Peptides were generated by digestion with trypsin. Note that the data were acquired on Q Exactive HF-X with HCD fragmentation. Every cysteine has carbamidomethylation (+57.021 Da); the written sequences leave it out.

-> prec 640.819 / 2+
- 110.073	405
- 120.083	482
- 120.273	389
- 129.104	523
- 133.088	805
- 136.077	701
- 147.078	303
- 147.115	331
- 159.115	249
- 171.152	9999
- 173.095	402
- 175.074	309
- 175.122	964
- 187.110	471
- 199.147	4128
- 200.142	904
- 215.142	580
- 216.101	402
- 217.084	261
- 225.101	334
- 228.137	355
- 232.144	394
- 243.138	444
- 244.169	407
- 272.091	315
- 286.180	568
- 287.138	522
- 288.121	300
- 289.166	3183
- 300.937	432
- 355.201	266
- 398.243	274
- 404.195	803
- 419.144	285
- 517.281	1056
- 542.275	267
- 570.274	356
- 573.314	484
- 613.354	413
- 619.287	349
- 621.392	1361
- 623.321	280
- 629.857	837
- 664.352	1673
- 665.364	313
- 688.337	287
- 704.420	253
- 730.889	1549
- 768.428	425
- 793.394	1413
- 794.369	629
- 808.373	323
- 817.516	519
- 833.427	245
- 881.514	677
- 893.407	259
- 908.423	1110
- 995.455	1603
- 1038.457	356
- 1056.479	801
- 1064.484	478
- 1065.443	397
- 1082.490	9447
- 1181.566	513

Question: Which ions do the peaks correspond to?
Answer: 171.152 (a(2)); 1082.490 (y(9)); 199.147 (b(2)); 289.166 (y(2)); 664.352 (y(5)); 995.455 (y(8)); 793.394 (y(6)); 908.423 (y(7)); 517.281 (y(4)); 175.122 (y(1)); 404.195 (y(3)); 286.180 (b(3)); 1181.566 (y(10)); 120.083 (imm(F)); 1064.484 (y(9)-H2O); 187.110 (internal VS); 175.074 (internal SS); 147.078 (internal SS-CO); 419.144 (internal SSDE); 355.201 (b(4)-H2O); 159.115 (internal VS-CO)

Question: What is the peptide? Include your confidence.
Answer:
  VVSSDEFLDNR 99%

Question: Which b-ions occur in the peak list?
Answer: b2 and b3.

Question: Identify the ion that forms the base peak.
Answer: The peak at m/z 171.152 belongs to a(2), i.e. the first 2 residues (VV), charge 1+, minus CO.

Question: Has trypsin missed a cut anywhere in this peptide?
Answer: None were missed.

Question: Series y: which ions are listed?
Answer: y1, y2, y3, y4, y5, y6, y7, y8, y9 and y10.